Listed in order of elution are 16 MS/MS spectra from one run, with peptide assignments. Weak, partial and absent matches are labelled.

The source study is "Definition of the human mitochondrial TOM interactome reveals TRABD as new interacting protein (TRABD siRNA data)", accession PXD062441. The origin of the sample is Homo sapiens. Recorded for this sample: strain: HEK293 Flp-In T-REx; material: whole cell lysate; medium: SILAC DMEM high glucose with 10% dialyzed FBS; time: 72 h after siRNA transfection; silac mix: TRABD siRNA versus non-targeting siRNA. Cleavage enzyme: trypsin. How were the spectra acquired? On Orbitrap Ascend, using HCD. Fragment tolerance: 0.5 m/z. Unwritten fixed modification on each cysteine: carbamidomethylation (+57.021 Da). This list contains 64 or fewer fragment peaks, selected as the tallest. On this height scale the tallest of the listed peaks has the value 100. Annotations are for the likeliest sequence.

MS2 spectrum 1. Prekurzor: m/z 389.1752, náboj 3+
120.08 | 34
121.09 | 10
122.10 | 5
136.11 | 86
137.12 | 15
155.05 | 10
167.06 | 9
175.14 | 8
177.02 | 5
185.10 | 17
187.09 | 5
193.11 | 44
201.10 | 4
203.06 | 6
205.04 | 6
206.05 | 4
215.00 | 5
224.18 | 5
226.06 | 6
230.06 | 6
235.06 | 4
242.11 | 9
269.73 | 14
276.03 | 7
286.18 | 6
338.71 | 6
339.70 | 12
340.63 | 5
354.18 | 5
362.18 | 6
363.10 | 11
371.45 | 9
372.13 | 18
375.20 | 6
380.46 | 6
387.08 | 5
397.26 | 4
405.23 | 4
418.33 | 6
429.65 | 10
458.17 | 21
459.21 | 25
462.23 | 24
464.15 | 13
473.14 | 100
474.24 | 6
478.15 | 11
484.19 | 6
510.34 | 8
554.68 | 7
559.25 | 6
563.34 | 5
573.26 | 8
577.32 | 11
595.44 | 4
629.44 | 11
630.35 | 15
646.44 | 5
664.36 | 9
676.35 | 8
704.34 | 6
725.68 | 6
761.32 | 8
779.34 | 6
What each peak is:
y1 +R[+10.0083] 185.10
y2 +G 242.11
y3 +Y 405.23
y4 +G 462.23
y5 +D 577.32
y7++ +DR[+10.0083] 429.65
y8++ +S 473.14
b6 704.34
b7 +G 761.32
y1-H2O 167.06
a2 193.11
y6++ or b7-H2O++ 372.13
imm Y 136.11
Match: GYSDR[+10.0083]DGYGR[+10.0083] (prob. 99%)
Calculated monoisotopic mass: 1164.5063 Da

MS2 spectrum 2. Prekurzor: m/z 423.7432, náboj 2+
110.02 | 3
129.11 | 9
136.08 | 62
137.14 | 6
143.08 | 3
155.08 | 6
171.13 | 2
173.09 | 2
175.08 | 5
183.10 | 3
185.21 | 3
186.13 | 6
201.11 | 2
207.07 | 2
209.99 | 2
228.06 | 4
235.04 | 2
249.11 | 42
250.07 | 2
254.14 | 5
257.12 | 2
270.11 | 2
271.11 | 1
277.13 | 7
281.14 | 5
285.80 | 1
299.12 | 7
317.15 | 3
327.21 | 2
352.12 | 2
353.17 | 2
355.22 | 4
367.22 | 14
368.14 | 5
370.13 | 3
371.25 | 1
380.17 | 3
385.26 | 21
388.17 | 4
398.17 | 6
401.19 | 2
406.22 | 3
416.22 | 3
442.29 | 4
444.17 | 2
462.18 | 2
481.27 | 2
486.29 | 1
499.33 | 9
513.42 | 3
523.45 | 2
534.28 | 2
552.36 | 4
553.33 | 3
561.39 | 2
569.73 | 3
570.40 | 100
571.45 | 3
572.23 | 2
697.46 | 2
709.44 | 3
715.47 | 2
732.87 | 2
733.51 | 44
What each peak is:
y1 +K[+8.0142] 155.08
y2 +V 254.14
y3 +T 355.22
y4 +S 442.29
y5 +G 499.33
y6 +A 570.40
y7 +Y 733.51
y7++ 367.22
b2 +LY 277.13
y6-H2O 552.36
a2 249.11
imm Y 136.08
y6 13C 571.45
Match: LYAGSTVK[+8.0142] (prob. 99%)
Calculated monoisotopic mass: 845.4738 Da

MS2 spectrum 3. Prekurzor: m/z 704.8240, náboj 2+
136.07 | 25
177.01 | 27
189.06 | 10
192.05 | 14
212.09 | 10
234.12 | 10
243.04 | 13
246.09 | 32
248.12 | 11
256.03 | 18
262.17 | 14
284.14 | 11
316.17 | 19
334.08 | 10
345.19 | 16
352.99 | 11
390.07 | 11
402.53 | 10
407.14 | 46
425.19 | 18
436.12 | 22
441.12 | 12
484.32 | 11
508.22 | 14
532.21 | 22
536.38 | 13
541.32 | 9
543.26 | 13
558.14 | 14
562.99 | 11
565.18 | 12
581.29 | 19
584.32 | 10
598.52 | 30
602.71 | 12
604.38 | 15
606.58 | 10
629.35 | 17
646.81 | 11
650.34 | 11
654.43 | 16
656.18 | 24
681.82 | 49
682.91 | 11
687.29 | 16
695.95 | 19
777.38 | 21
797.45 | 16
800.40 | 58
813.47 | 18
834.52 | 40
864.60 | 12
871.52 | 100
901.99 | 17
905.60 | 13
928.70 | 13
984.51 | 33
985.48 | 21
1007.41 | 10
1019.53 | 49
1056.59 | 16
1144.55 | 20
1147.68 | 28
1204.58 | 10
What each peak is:
y5 629.35
y7 +GN 800.40
y8 +A 871.52
y9 +I 984.51
y10 +C 1144.55
b3 +YTC 425.19
b3-H2O 407.14
a5 581.29
p-H2O++ 695.95
y9 13C 985.48
Match: YTCIAGNSCNIK[+8.0142] (prob. 75%)

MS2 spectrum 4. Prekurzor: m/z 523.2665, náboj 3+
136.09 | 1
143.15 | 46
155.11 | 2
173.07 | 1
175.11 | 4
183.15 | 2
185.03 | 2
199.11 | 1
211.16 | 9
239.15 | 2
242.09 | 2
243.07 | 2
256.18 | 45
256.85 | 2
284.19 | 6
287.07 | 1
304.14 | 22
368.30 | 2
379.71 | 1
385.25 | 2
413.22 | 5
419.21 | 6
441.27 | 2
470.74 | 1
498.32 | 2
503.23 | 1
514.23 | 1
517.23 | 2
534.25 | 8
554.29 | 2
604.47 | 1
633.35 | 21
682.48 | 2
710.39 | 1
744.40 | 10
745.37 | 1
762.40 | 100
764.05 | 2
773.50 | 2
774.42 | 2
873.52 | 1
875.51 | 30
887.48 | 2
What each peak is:
y3 +QQR[+10.0083] 441.27
y4 +L 554.29
y5 +Q 682.48
y8++ +QQQ 534.25
Match: LQMEQQQQLQQR[+10.0083] (prob. 75%); or QLRSDLSSFDMLR (prob. 10%)
The evidence is split between these peptides.

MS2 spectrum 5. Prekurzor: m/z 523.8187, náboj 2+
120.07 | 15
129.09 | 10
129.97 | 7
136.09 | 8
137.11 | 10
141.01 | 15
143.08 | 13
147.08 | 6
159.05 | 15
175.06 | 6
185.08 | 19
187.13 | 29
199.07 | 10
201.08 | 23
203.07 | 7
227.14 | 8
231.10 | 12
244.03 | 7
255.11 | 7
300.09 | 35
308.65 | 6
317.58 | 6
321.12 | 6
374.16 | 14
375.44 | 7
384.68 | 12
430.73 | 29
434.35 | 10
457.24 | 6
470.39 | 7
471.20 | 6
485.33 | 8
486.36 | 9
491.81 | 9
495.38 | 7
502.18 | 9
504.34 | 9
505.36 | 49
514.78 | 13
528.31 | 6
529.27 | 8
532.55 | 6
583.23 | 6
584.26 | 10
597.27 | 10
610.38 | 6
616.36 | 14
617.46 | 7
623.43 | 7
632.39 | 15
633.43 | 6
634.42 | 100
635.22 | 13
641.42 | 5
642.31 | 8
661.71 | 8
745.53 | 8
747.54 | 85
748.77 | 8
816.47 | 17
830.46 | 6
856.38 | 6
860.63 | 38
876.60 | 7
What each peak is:
y1 +R[+10.0083] 185.08
y2 +K[+8.0142] 321.12
y3 +I 434.35
y4 +A 505.36
y5 +E 634.42
y6 +L 747.54
y7 +L 860.63
y7++ 430.73
y8++ +E 495.38
b2 +GE 187.13
b3 +L 300.09
a2 159.05
p-H2O++ 514.78
Match: GELLEAIK[+8.0142]R[+10.0083] (prob. 99%)
Calculated monoisotopic mass: 1045.6251 Da

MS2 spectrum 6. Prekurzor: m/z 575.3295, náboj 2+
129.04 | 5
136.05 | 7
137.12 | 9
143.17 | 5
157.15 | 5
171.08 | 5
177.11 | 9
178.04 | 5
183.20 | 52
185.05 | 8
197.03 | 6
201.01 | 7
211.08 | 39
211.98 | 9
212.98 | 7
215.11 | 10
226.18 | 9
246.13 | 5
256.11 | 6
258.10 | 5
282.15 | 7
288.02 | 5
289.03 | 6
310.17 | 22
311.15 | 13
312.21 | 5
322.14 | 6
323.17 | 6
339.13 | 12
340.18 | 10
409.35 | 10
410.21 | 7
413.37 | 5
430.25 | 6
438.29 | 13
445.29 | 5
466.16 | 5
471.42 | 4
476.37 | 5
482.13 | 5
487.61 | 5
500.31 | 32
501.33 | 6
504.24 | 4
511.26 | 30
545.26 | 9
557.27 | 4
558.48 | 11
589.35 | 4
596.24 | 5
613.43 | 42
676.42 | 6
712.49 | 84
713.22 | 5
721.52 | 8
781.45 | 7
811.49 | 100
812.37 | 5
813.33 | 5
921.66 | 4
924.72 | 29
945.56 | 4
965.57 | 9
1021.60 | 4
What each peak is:
y4 500.31
y5 +I 613.43
y6 +V 712.49
y7 +V 811.49
y8 +L 924.72
y9 +P 1021.60
y9++ 511.26
b2 +GA 129.04
b3 +P 226.18
b4 +L 339.13
b5 +V 438.29
y1-H2O 137.12
y3-NH3 323.17
y5-NH3 596.24
b9-NH3 921.66
y4 13C 501.33
y7 13C 812.37
Match: GAPLVVICQGK[+8.0142] (prob. 99%)
Calculated monoisotopic mass: 1148.6467 Da

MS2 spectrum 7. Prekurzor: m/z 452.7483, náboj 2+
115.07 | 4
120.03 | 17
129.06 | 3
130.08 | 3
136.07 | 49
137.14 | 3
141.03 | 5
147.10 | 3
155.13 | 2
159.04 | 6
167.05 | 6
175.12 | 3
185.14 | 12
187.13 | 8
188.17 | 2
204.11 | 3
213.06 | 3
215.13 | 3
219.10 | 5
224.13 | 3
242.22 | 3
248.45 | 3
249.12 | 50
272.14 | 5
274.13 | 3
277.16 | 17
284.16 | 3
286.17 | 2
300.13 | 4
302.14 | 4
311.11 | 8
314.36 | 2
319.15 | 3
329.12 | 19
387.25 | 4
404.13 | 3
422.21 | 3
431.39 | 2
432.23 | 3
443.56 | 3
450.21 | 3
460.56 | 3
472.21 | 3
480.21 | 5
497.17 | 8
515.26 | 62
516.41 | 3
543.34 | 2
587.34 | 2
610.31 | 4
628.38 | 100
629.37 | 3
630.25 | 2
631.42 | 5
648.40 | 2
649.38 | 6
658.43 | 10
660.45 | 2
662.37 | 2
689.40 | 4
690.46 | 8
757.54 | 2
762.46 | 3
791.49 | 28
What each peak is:
y1 +R[+10.0083] 185.14
y2 +G 242.22
y3 +S 329.12
y4 +W 515.26
y5 +I 628.38
y6 +Y 791.49
b2 +LY 277.16
y2-H2O 224.13
y5-H2O 610.31
a2 249.12
imm Y 136.07
imm W 159.04
y4 13C 516.41
y5 13C 629.37
Match: LYIWSGR[+10.0083] (prob. 99%)
Calculated monoisotopic mass: 903.4842 Da

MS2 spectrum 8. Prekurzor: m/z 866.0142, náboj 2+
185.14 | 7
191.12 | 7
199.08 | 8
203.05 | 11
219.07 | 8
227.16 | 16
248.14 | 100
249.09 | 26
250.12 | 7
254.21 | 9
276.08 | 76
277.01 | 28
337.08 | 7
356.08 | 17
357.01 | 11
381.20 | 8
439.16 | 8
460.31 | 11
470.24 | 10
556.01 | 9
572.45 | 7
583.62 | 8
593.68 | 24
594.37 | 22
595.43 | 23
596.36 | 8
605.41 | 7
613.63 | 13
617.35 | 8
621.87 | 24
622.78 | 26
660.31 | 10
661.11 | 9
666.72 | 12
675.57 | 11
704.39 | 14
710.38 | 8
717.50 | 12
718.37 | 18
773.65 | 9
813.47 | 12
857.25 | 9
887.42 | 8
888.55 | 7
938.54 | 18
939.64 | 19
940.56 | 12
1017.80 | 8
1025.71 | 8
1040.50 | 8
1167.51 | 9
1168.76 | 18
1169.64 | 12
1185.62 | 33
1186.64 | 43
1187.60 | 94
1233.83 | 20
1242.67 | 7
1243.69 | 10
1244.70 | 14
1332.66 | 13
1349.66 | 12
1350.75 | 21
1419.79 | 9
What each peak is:
y2 +VK[+8.0142] 254.21
y12 1233.83
y13 +V 1332.66
y14 +S 1419.79
y14++ 710.38
b2 +VV 199.08
b4-H2O 381.20
a5 470.24
p-H2O++ 857.25
Match: VVLSVSSGGQHTVLLVK[+8.0142] (prob. 40%)

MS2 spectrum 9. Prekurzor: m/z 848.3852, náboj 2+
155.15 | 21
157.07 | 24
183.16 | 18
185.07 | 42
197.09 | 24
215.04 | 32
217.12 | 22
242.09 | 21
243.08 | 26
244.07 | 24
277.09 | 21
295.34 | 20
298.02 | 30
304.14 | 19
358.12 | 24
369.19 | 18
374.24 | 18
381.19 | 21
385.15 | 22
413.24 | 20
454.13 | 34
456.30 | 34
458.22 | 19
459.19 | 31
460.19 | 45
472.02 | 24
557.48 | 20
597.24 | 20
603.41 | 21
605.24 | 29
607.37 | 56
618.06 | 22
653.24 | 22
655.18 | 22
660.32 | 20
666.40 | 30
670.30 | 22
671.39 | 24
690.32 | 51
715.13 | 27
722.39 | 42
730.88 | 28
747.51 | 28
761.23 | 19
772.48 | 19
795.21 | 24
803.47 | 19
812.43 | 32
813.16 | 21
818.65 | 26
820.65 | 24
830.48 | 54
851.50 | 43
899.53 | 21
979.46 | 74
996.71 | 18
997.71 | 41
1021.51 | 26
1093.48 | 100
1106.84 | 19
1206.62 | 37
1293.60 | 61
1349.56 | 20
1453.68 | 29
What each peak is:
y1 +R[+10.0083] 185.07
y3 +FQ 460.19
y4 +F 607.37
y5 +D 722.39
y6 +E 851.50
y7 +Q 979.46
y8 +N 1093.48
y9 +L 1206.62
y10 +S 1293.60
y11 +C 1453.68
b2 +EL 243.08
b5 +CSL 603.41
b3-H2O 385.15
a2 215.04
Match: ELCSLNQEDFFQR[+10.0083] (prob. 99%)
Calculated monoisotopic mass: 1694.7598 Da

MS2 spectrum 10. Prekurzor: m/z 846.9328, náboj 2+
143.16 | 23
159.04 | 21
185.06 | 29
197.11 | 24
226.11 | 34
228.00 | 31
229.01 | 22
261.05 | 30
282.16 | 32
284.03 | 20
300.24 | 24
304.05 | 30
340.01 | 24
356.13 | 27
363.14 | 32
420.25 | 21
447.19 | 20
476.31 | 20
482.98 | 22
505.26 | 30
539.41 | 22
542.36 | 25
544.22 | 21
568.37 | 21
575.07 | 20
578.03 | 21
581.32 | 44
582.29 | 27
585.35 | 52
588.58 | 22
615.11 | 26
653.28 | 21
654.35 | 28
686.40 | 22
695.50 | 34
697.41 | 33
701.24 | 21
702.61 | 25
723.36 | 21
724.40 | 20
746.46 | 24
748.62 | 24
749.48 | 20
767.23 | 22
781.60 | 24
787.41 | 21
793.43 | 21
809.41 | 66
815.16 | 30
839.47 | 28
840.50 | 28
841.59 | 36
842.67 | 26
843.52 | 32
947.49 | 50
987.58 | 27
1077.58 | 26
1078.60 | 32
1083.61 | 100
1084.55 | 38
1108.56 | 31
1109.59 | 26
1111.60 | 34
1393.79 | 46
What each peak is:
y5 585.35
y8 +PHQ 947.49
y11 +PYW 1393.79
y11++ 697.41
b2 +K[+8.0142]Y 300.24
b5 +PYW 746.46
b6 +P 843.52
b8 +HQ 1108.56
b12++ 781.60
y5-NH3 568.37
b2-H2O 282.16
b4-H2O 542.36
imm W 159.04
b8 13C 1109.59
Match: K[+8.0142]YPYWPHQPIENL (prob. 99%)
Calculated monoisotopic mass: 1691.8551 Da

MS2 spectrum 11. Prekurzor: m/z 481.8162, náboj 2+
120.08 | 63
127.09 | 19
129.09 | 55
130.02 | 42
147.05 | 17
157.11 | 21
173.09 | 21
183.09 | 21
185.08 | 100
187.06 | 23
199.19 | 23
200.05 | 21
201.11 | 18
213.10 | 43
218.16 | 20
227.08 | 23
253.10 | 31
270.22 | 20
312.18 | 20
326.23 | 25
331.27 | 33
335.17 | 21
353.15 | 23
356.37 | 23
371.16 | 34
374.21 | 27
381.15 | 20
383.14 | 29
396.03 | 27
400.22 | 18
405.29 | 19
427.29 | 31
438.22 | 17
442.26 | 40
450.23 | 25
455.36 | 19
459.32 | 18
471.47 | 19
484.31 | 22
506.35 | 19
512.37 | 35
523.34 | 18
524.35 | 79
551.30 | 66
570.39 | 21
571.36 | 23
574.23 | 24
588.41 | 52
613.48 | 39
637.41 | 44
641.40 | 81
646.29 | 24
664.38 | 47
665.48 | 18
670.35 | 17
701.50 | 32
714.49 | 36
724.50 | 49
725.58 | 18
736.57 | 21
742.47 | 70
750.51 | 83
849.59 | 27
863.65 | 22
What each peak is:
y1 +R[+10.0083] 185.08
y3 +LE 427.29
y4 +P 524.35
y5 +L 637.41
y6 +L 750.51
y7 +L 863.65
b2 +VL 213.10
b3 +L 326.23
y4-H2O 506.35
Match: VLLLPLER[+10.0083] (prob. 99%)
Calculated monoisotopic mass: 961.6200 Da

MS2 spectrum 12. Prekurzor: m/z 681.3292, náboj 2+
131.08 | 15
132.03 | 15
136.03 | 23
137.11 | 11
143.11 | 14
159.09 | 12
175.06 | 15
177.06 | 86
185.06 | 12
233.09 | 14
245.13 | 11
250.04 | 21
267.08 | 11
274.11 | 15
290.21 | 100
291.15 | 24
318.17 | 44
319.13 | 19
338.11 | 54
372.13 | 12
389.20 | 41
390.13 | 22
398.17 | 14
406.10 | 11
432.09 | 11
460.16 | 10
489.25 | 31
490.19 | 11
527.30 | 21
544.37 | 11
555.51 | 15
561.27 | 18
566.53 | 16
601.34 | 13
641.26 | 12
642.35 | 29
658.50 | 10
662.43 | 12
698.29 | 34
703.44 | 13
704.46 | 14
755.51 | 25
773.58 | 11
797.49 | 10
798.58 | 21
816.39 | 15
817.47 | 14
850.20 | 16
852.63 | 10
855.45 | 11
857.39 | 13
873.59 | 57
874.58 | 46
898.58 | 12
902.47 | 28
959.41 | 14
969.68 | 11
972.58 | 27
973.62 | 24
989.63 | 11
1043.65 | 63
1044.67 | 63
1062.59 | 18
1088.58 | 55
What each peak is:
y1 +R[+10.0083] 185.06
y4 +AAA 398.17
y5 +E 527.30
y6 +D 642.35
y7 +L 755.51
y8 +F 902.47
y9 +W 1088.58
b2 +LC 274.11
b3 +W 460.16
imm W 159.09
Match: LCWFLDEAAAR[+10.0083] (prob. 90%)
Calculated monoisotopic mass: 1360.6473 Da

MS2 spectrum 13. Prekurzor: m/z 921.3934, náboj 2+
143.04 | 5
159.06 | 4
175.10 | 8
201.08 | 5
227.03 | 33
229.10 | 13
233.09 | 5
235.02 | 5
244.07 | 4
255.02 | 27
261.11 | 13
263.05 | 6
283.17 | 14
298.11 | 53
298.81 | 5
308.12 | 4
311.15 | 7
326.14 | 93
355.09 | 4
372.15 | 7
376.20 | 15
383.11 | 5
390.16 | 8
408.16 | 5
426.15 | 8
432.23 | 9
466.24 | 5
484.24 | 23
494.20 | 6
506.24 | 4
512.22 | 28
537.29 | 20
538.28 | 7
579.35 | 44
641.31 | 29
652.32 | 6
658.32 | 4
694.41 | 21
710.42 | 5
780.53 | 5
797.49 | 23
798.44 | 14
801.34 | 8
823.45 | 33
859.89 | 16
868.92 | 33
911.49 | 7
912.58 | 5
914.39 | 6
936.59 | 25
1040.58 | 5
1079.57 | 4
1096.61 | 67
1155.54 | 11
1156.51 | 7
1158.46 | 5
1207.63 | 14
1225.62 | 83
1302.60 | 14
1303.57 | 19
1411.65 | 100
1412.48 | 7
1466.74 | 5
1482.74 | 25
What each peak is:
y2 +NK 261.11
y3 +E 390.16
y4 +F 537.29
y6 +PY 797.49
y10 1303.57
y10++ 652.32
y11 +Y 1466.74
b2 +ID 229.10
b3 +F 376.20
b6 +YFD 801.34
y2-NH3 244.07
y3-H2O 372.15
y8-H2O++ 512.22
a2 201.08
a5 658.32
y4 13C 538.28
y6 13C 798.44
Match: IDFYFDEN[+0.9840]PYFENK (prob. 55%)

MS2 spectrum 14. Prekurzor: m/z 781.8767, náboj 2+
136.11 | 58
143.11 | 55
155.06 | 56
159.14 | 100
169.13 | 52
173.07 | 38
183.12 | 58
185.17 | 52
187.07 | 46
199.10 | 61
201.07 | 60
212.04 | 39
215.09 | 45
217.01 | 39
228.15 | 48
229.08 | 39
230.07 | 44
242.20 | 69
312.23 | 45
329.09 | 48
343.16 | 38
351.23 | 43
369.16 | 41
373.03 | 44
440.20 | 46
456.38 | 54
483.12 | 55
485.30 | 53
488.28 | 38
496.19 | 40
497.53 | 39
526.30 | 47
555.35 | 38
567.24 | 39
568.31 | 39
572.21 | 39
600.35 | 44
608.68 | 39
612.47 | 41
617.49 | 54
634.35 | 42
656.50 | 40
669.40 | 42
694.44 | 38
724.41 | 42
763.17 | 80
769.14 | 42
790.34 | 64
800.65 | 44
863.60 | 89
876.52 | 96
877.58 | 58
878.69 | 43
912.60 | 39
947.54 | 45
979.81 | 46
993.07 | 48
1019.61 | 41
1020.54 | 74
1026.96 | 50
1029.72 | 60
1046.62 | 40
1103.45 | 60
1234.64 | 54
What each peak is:
y1 +R[+10.0083] 185.17
y6 634.35
y7 +E 763.17
y8 +L 876.52
y10 +NL 1103.45
y11 +M 1234.64
b2 +ND 230.07
b3 +V 329.09
b2-H2O 212.04
y8 13C 877.58
Match: NDVMNLLESAGFSR[+10.0083] (prob. 99%)
Calculated monoisotopic mass: 1561.7434 Da

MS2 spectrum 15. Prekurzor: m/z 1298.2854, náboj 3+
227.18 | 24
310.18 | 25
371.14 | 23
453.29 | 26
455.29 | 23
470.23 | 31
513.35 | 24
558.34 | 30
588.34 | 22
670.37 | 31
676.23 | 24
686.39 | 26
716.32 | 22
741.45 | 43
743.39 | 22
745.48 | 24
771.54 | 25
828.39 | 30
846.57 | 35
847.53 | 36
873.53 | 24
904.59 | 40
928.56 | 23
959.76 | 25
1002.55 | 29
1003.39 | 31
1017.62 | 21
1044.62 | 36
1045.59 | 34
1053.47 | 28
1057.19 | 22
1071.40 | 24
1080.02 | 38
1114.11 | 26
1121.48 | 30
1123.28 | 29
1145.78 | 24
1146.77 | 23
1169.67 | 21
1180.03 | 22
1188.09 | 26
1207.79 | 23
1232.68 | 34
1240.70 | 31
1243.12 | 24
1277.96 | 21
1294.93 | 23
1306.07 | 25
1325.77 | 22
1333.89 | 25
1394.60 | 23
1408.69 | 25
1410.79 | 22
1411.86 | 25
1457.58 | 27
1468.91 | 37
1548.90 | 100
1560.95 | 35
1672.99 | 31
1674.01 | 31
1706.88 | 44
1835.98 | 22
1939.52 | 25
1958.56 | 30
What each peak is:
y4 470.23
y7 +YTL 847.53
y12 1408.69
y19++ 1080.02
y21++ +LS 1180.03
y23++ +DD 1294.93
y26++ +NSF 1468.91
y27+++ +L 1017.62
b23++ 1207.79
b24++ +A 1243.12
y4-NH3 453.29
y11-H2O 1333.89
b3-H2O 310.18
a6 588.34
a10 928.56
Match: LTLACGGVALNSFDDLSPDCLGHAGLVYEYTLGEEK[+8.0142] (prob. 90%)
Calculated monoisotopic mass: 3891.8427 Da

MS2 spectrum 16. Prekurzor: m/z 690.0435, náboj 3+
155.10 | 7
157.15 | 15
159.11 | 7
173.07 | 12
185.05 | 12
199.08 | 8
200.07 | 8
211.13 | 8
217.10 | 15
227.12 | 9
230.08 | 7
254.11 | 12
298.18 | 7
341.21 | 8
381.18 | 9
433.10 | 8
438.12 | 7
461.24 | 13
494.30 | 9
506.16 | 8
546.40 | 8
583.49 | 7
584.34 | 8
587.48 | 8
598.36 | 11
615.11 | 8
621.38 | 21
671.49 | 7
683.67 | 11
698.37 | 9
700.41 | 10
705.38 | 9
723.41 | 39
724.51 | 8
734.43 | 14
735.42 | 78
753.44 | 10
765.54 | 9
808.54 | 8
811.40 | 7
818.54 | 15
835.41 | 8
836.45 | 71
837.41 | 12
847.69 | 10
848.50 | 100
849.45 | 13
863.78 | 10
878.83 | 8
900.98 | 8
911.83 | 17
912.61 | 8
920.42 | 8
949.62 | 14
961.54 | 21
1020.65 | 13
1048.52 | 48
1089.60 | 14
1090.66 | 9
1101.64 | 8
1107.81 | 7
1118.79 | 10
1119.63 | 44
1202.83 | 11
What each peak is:
y1 +R[+10.0083] 185.05
y3 +YI 461.24
y4 +C 621.38
y5 +N 735.42
y6 +I 848.50
y7 +L 961.54
y8 +S 1048.52
y9 +A 1119.63
b3 +DK[+8.0142]E 381.18
b4 +L 494.30
b7 +TGA 723.41
b8 +L 836.45
b9 +I 949.62
b10 +A 1020.65
b11 +S 1107.81
y9-H2O 1101.64
y15-H2O++ 835.41
b7-H2O 705.38
b8-H2O 818.54
b11-H2O 1089.60
a8 808.54
b8 13C 837.41
y6 13C 849.45
b11-H2O 13C 1090.66
Match: DK[+8.0142]ELTGALIASLINCYIR[+10.0083] (prob. 99%)
Calculated monoisotopic mass: 2067.1153 Da